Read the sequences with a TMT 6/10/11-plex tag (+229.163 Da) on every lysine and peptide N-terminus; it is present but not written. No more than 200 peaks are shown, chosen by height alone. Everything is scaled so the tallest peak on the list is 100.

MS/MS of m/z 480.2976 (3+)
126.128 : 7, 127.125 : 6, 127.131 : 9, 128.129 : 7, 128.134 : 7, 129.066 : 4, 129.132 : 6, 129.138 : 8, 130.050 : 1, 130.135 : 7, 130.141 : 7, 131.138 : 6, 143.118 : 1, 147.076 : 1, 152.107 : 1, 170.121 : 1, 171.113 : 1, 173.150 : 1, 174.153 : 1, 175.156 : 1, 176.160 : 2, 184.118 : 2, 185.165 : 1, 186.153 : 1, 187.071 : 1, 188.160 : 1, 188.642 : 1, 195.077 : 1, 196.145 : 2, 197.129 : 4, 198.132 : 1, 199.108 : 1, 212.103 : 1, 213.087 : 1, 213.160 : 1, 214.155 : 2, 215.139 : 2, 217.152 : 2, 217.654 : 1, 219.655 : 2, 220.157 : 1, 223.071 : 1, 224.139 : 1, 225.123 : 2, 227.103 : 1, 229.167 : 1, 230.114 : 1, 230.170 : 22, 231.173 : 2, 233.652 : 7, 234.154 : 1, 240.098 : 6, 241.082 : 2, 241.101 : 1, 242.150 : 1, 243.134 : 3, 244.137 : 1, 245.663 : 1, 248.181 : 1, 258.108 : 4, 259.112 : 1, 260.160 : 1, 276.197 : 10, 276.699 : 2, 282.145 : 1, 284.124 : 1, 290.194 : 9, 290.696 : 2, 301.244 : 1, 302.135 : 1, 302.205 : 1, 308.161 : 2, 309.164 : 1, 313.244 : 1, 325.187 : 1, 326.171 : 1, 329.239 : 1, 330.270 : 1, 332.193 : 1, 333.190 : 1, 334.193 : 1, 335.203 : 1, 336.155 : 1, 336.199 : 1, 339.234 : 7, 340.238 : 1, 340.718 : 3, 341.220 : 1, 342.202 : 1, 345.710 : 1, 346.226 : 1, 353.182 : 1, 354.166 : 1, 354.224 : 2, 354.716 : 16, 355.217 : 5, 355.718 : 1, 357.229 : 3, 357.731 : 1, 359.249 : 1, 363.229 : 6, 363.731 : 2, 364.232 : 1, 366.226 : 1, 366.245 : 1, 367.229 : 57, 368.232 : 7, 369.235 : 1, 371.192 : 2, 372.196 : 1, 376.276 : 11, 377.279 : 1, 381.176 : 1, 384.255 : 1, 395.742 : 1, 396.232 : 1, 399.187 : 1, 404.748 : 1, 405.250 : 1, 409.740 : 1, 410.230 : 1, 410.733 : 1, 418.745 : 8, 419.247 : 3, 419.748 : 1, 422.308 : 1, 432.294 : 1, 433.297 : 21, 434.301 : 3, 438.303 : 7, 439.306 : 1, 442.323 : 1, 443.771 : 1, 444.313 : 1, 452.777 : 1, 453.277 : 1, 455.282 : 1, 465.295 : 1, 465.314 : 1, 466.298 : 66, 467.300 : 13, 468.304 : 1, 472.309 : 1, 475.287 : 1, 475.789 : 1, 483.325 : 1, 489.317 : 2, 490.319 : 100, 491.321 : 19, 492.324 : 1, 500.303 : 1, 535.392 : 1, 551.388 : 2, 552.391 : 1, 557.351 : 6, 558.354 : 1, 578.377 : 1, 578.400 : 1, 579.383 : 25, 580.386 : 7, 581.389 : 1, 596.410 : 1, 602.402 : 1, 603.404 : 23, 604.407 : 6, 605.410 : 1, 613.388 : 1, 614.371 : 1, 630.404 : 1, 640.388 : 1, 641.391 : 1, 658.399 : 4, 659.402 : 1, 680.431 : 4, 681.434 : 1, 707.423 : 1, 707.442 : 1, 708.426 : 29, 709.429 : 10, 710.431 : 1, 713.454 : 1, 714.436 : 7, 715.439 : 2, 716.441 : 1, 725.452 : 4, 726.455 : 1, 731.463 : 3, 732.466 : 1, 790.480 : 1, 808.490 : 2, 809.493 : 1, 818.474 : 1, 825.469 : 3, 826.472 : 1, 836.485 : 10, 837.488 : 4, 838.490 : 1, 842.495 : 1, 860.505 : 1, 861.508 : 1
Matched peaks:
376.276,y1 +K
188.642,y1++
433.297,y2 +G
217.152,y2++
490.319,y3 +G
245.663,y3++
603.404,y4 +L
302.205,y4++
731.463,y5 +Q
860.505,y6 +E
367.229,b1 +H
184.118,b1++
466.298,b2 +V
233.652,b2++
579.383,b3 +L
290.194,b3++
708.426,b4 +E
354.716,b4++
836.485,b5 +Q
418.745,b5++
475.287,b6++ +L
359.249,y1-NH3
472.309,y3-H2O
714.436,y5-NH3
842.495,y6-H2O
345.710,b4-H2O++
818.474,b5-H2O
409.740,b5-H2O++
410.230,b5-NH3++
339.234,a1
438.303,a2
551.388,a3
680.431,a4
808.490,a5
143.118,int. LG-CO
171.113,int. LG
185.165,int. VL-CO
213.160,int. VL
214.155,int. QL-CO
215.139,int. LE-CO
225.123,int. LE-H2O
230.114,int. EQ-CO
240.098,int. EQ-H2O
242.150,int. QL
243.134,int. LE
258.108,int. EQ
342.202,int. VLE
353.182,int. LEQ-H2O
371.192,int. LEQ
230.170,intact tag
126.128,tag reporter
127.125,tag reporter
127.131,tag reporter
128.129,tag reporter
128.134,tag reporter
129.132,tag reporter
129.138,tag reporter
130.135,tag reporter
130.141,tag reporter
131.138,tag reporter
217.654,y2++ iso1
231.173,intact tag iso1
234.154,b2++ iso1
241.101,int. EQ-H2O iso1
244.137,int. LE iso1
259.112,int. EQ iso1
290.696,b3++ iso1
340.238,a1 iso1
355.217,b4++ iso1
355.718,b4++ iso2
368.232,b1 iso1
369.235,b1 iso2
372.196,int. LEQ iso1
377.279,y1 iso1
410.733,b5-NH3++ iso1
419.247,b5++ iso1
419.748,b5++ iso2
434.301,y2 iso1
439.306,a2 iso1
467.300,b2 iso1
468.304,b2 iso2
475.789,b6++ iso1
491.321,y3 iso1
492.324,y3 iso2
552.391,a3 iso1
580.386,b3 iso1
581.389,b3 iso2
604.407,y4 iso1
605.410,y4 iso2
681.434,a4 iso1
709.429,b4 iso1
710.431,b4 iso2
715.439,y5-NH3 iso1
716.441,y5-NH3 iso2
732.466,y5 iso1
809.493,a5 iso1
837.488,b5 iso1
838.490,b5 iso2
861.508,y6 iso1
Likeliest peptide: HVLEQLGGK
Match confidence: 99%
Formula: C59[13C]8H113N15[15N]2O17
Theoretical neutral mass: 1437.8709 Da
Precursor mass error: +0.0 ppm
Share of listed intensity explained: 85%
Bonds covered: 8 of 8
Source protein: V-type proton ATPase subunit H (VhaSFD, Q9V3J1)
Residues: 405-413
Species: Drosophila melanogaster

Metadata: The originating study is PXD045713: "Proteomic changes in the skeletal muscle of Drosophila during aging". The sample is from Drosophila melanogaster. The study asks how the skeletal muscle proteome of Drosophila changes with age, as part of work on the ubiquitin-conjugating enzyme UBE2D/eff in proteostasis. Thoraces from young (1-week) and old (8-week) male w1118 flies (5 biological replicates each) were TMT-labelled, pooled and fractionated, so every run holds all samples. Experimental condition: run type: fraction series; strain: w1118; material: thorax (skeletal muscle), male; mixed conditions: age 1 week and 8 weeks; fraction: 3. Enzyme: trypsin. Run on Orbitrap Fusion, fragmented with HCD.